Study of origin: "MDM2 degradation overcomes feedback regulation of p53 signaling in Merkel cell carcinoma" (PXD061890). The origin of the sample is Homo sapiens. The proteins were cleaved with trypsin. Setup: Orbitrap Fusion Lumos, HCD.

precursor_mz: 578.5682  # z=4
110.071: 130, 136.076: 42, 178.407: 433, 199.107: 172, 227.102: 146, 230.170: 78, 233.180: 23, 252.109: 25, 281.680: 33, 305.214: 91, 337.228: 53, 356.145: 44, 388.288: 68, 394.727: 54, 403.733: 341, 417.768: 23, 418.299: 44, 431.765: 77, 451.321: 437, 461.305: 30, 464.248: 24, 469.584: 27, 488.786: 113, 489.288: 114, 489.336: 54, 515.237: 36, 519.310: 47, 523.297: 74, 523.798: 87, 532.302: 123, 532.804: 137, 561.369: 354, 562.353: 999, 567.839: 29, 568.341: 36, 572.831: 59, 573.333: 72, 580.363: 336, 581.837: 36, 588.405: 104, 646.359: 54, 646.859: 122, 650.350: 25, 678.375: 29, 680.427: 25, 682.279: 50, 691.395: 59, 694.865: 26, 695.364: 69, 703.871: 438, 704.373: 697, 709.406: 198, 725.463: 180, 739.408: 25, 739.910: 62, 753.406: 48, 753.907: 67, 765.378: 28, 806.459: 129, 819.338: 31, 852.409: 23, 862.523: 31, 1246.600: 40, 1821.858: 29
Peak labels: 562.353 (y2-H2O+), 704.373 (b10++ M+1), 703.871 (b10++), 451.321 (y1+), 403.733 (y4++), 580.363 (y2+), 709.406 (y3+), 725.463 (b4+), 199.107 (int PE-CO), 227.102 (int PE), 532.804 (b7++ M+1), 110.071 (H immonium), 806.459 (y4+), 532.302 (b7++), 489.288 (b6++ M+1), 488.786 (b6++), 588.405 (b3+), 305.214 (cleaved tag), 523.798 (b7-H2O++ M+1), 431.765 (b5++), 523.297 (b7-H2O++), 573.333 (b8-H2O++ M+1), 695.364 (b10-NH3++), 753.907 (b11++ M+1), 691.395 (y3-H2O+), 572.831 (b8-H2O++), 646.359 (b9++), 394.727 (y4-H2O++), 489.336 (b2+), 753.406 (b11++), 356.145 (int PEE), 418.299 (b1+), 581.837 (b8++), 281.680 (y2-H2O++), 862.523 (b5+), 469.584 (b10+++), 694.865 (b10-H2O++), 252.109 (int HN)
Leading candidate: (+304.21)-IAVHHNSVEDVPEEK(+304.21)
Estimated probability: 0.99
Theoretical neutral mass: 2310.2465 Da
Error: -1.2 ppm
Source protein: Zinc fingers and homeoboxes protein 1 (ZHX1, Q9UKY1)
Measured neutral mass: 2310.244 Da
Residues whose order the peaks leave open: none